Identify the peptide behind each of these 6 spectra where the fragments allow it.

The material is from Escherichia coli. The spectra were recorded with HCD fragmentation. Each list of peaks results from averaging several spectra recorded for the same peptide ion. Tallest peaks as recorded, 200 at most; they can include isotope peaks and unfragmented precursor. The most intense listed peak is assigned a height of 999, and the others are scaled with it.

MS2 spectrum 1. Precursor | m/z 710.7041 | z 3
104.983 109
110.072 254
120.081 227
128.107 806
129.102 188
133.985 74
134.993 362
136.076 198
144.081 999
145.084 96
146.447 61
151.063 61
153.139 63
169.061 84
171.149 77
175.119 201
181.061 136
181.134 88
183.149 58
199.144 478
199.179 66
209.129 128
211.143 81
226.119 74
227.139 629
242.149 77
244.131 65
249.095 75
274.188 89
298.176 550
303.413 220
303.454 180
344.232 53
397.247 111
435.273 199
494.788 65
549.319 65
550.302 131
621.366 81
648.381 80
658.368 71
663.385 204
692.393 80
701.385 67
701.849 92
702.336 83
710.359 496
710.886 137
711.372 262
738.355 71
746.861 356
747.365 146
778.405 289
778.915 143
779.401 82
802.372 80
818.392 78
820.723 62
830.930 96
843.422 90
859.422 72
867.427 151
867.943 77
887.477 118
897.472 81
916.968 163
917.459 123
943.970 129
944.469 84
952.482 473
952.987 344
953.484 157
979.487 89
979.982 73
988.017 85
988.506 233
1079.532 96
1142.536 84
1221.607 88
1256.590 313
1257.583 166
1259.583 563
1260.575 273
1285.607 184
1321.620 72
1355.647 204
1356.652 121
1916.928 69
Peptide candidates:
#1 [Acetyl]-IAAVLQHVNSNYDIDLFR [99%]
Elemental formula: C96H148N26O29
Organism: Escherichia coli
Stretches of unproven order: L5-Q6, S10-Y12, L16-F17
Peak annotations:
imm. H: 110.07
imm. F: 120.08
a1: 128.11
imm. Y: 136.08
y1: 175.12
a2: 199.14
b2-H2O: 209.13
b2: 227.14
LQ internal: 242.15
b3: 298.18
b4: 397.25
y3: 435.27
b9(2+): 494.79
y4: 550.30
b6-NH3: 621.37
y5: 663.39
y12-NH3(2+): 738.36
y12(2+): 746.86
y12(2+)+i: 747.37
y6: 778.41
y6+i: 779.40
y13-NH3(2+): 802.37
y14(2+): 867.43
y14(2+)+i: 867.94
y15(2+): 916.97
y15(2+)+i: 917.46
y16-NH3(2+): 943.97
y16-NH3(2+)+i: 944.47
y16(2+): 952.48
y16(2+)+i: 952.99
y16(2+)+2i: 953.48
y17-NH3(2+): 979.49
y17-NH3(2+)+i: 979.98
y17(2+): 988.02
y9: 1142.54
y10: 1256.59
y10+i: 1257.58
y11: 1355.65
y11+i: 1356.65

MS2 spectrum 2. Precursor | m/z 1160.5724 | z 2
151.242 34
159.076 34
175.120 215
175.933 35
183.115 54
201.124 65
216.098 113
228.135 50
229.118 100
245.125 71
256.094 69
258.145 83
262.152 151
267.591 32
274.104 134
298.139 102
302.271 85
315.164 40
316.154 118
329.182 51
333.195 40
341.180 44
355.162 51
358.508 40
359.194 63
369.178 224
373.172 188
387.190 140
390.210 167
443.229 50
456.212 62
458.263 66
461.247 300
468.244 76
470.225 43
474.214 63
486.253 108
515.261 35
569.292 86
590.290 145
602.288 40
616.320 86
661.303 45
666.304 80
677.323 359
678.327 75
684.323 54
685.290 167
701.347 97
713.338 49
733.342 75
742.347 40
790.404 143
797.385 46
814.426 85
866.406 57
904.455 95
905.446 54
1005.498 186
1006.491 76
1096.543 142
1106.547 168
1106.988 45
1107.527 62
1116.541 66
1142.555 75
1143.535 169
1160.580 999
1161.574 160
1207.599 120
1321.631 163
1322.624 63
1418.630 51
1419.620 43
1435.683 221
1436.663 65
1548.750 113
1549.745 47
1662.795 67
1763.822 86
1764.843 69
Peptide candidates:
#1 [Propionamide]-LDSAVTNLNNTTTNLSEAQSR [90%]
#2 [Propionamide]-LDSVATNLNNTTTNLSEAQSR [10%]
Elemental formula: C93H158N30O39
Organism: Escherichia coli
Stretches of unproven order: L1-S3, A4-T6
Peak annotations under the best match:
SA internal: 159.08
y1: 175.12
VT-H2O internal: 183.12
VT internal: 201.12
TN internal: 216.10
NL internal: 228.14
y2-NH3: 245.13
DSA-H2O internal: 256.09
SAV internal: 258.15
y2: 262.15
DSA internal: 274.10
VTN internal: 315.16
TNL internal: 329.18
a3: 359.19
b3-H2O: 369.18
DSAV internal: 373.17
b3: 387.19
y3: 390.21
y4-H2O: 443.23
y4: 461.25
y5: 590.29
y6: 677.32
y6+i: 678.33
y7: 790.40
y8: 904.46
y8+i: 905.45
y9: 1005.50
y9+i: 1006.49
b10-NH3: 1096.54
y10: 1106.55
prec(2+): 1160.58
y11: 1207.60
y12: 1321.63
y12+i: 1322.62
y13: 1435.68
y13+i: 1436.66
y14: 1548.75
y14+i: 1549.75
y15: 1662.80

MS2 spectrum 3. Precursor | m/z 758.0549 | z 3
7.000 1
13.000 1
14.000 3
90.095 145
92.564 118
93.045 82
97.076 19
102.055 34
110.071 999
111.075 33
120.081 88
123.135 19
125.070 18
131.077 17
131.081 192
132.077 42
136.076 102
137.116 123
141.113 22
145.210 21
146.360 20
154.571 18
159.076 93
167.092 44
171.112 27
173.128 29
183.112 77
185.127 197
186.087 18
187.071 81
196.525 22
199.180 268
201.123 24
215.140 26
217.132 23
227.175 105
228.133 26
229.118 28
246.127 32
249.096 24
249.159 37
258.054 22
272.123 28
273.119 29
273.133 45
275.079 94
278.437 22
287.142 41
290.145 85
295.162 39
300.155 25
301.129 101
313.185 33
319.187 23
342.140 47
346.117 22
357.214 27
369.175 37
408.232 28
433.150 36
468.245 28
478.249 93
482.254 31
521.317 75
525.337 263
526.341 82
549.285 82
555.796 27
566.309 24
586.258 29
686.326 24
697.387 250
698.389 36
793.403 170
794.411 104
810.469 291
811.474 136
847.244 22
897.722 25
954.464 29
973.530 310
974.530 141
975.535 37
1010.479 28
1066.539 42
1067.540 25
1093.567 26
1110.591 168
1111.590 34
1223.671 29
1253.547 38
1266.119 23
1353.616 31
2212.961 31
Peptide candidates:
#1 SANC[Carbamidomethyl]LK[Carbamidomethyl]AEAIHYIGDLVQR[Carbamidomethyl] [25%]
#2 SANC[Carbamidomethyl]LKAEAIH[Carbamidomethyl]YIGDLVQR[Carbamidomethyl] [25%]
#3 SANC[Carbamidomethyl]LKAE[Carbamidomethyl]AIHYIGDLVQR[Carbamidomethyl] [5%]
#4 something unlisted [45%]
Peak annotations under the best match:
imm. E: 102.06
imm. H: 110.07
imm. H+i: 111.08
a2: 131.08
imm. Y: 136.08
b2: 159.08
AEA internal: 272.12
b3: 273.12
ANC[Carbamidomethyl] internal: 346.12
b4: 433.15
b10-H2O(2+): 549.29
b14(2+): 793.40

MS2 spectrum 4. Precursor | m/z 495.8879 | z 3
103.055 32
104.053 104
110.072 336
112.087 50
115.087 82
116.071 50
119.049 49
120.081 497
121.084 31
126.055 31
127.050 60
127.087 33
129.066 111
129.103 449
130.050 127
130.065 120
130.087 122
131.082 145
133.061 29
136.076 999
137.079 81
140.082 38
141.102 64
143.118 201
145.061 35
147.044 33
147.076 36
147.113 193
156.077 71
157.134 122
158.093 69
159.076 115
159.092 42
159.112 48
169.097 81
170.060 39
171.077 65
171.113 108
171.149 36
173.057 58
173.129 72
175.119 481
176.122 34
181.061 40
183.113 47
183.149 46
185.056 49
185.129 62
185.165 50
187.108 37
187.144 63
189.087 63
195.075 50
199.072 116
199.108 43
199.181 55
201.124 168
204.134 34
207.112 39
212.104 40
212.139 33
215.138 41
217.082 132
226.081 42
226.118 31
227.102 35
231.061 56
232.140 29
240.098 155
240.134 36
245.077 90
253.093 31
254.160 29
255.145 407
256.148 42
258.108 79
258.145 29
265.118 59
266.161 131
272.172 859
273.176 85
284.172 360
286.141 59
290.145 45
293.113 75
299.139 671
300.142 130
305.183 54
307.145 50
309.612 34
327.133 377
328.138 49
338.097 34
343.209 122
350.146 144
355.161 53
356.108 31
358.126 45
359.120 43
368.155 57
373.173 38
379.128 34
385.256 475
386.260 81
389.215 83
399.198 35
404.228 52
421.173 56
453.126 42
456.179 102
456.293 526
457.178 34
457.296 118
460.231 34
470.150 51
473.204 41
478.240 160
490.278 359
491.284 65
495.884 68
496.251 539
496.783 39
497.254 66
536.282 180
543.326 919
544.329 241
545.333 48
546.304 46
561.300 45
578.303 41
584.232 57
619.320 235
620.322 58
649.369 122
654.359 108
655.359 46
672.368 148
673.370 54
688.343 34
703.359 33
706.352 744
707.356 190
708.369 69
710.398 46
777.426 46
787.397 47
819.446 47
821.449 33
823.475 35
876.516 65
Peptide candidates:
#1 YYEQN[Deamidated]DESALPR [65%]
#2 YYEQ[Deamidated]NDESALPR [35%]
Organism: Escherichia coli
Peak annotations under the best match:
imm. R-NH3: 112.09
SA-CO internal: 131.08
imm. Y: 136.08
imm. Y+i: 137.08
AL-CO internal: 157.13
y1-NH3: 158.09
SA internal: 159.08
y1: 175.12
y1+i: 176.12
AL internal: 185.13
ES-CO internal: 189.09
ES-H2O internal: 199.07
ES internal: 217.08
N[Deamidated]D internal: 231.06
EQ-H2O internal: 240.10
DE internal: 245.08
y2-H2O: 254.16
y2-NH3: 255.15
y2-NH3+i: 256.15
EQ internal: 258.11
YE-CO internal: 265.12
y2: 272.17
y2+i: 273.18
YE internal: 293.11
a2: 299.14
a2+i: 300.14
b2: 327.13
b2+i: 328.14
QN[Deamidated]D internal: 359.12
y3: 385.26
y3+i: 386.26
YEQ internal: 421.17
b3: 456.18
y4: 456.29
b3+i: 457.18
y4+i: 457.30
prec(3+): 495.88
y5: 543.33
y5+i: 544.33
y5+2i: 545.33
b4: 584.23
y6-H2O: 654.36
y6-H2O+i: 655.36
y6: 672.37
y6+i: 673.37
y7: 787.40

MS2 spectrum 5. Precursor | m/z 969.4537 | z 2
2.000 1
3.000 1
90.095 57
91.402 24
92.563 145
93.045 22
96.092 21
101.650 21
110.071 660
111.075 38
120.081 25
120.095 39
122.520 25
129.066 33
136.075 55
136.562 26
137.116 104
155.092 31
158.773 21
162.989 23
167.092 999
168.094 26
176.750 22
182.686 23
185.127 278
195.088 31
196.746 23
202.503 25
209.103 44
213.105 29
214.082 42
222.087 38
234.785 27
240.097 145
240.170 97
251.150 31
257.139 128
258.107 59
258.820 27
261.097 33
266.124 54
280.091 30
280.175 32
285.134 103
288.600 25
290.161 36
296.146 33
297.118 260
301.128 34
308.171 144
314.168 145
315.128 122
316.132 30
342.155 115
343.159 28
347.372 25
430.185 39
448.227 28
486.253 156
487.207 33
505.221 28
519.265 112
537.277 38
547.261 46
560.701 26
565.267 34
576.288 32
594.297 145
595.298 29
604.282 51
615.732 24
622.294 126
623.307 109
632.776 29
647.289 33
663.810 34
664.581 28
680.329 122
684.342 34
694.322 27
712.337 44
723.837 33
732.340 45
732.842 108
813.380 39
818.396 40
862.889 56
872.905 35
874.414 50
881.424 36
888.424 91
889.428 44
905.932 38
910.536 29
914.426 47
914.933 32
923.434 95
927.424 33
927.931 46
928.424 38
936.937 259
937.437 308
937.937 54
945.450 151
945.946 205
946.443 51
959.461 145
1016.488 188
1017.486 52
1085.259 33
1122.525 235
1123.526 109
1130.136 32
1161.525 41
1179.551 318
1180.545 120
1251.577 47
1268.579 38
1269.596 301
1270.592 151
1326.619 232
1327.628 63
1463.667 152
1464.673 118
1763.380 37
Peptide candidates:
#1 EQGLHFYAAGH[Carbamidomethyl]HATER[Carbamidomethyl] [50%]
#2 EQGLHFYAAGHHATE[Carbamidomethyl]R[Carbamidomethyl] [20%]
#3 EQGLHFYAAGHH[Carbamidomethyl]ATER[Carbamidomethyl] [10%]
#4 EQGLH[Carbamidomethyl]FYAAGHHATER[Carbamidomethyl] [5%]
Organism: Escherichia coli
Peak annotations under the best match:
imm. H: 110.07
imm. H+i: 111.08
imm. F: 120.08
imm. Y: 136.08
b2-H2O: 240.10
b2: 258.11
b3-H2O: 297.12
b3: 315.13
b3+i: 316.13
a5: 537.28
b5-H2O: 547.26
b5: 565.27
a6: 684.34
b6-H2O: 694.32
b6: 712.34
b11: 1268.58

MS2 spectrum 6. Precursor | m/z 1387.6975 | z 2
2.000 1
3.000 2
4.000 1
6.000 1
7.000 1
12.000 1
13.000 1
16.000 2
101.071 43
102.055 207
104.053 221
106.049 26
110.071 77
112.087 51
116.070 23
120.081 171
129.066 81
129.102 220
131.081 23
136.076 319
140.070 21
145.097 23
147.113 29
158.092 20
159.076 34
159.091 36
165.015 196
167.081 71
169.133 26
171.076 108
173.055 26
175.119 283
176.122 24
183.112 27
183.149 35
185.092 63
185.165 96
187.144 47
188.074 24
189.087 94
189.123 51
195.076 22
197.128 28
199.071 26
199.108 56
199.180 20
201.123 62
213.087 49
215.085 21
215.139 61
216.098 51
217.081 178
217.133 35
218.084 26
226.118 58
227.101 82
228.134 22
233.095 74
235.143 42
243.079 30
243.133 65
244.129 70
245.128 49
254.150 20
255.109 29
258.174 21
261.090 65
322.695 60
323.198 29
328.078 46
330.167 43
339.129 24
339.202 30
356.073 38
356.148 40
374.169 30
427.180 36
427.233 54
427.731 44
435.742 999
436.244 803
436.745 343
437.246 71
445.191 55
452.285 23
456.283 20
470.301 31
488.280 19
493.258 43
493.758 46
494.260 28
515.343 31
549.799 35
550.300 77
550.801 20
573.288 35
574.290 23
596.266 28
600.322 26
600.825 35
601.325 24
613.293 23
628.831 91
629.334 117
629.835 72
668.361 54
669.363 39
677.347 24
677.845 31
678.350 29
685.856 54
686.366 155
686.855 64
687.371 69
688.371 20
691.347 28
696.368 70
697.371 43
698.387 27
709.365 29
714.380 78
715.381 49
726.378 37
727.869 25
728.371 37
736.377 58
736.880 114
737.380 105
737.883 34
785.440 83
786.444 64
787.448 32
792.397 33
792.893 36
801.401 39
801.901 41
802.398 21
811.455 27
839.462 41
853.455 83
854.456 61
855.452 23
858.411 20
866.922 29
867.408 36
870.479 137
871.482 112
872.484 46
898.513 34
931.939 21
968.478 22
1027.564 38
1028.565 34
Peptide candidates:
#1 TDLDKLVIEM[Oxidation]ETNGTIDPEEAIRR [99%]
Elemental formula: C116H196N32O44S
Organism: Escherichia coli
Stretches of unproven order: T1-D2, I8-E9, M10-E11, N13-D17, P18-E20, A21-R23
Peak annotations:
imm. E: 102.06
imm. M: 104.05
imm. R-NH3: 112.09
y1-NH3: 158.09
y1: 175.12
y1+i: 176.12
a2: 189.09
b2-H2O: 199.07
b2: 217.08
b2+i: 218.08
b3: 330.17
PEE internal: 356.15
TNGT internal: 374.17
b4-H2O: 427.18
b4: 445.19
DKLV internal: 456.28
LDKL internal: 470.30
y4: 515.34
b5: 573.29
b5+i: 574.29
b6-H2O: 668.36
b6-H2O+i: 669.36
y12-NH3(2+): 677.35
y12-NH3(2+)+i: 677.85
y12-NH3(2+)+2i: 678.35
y12(2+): 685.86
b6: 686.37
b6+i: 687.37
b6+2i: 688.37
PEEAIR internal: 696.37
PEEAIR internal+i: 697.37
y13-NH3(2+): 727.87
y13-NH3(2+)+i: 728.37
y13(2+): 736.38
b7: 785.44
b7+i: 786.44
b7+2i: 787.45
y7-NH3: 853.46
y7-NH3+i: 854.46
y7-NH3+2i: 855.45
y7: 870.48
y7+i: 871.48
y7+2i: 872.48
y8-NH3: 968.48
b9: 1027.56
b9+i: 1028.57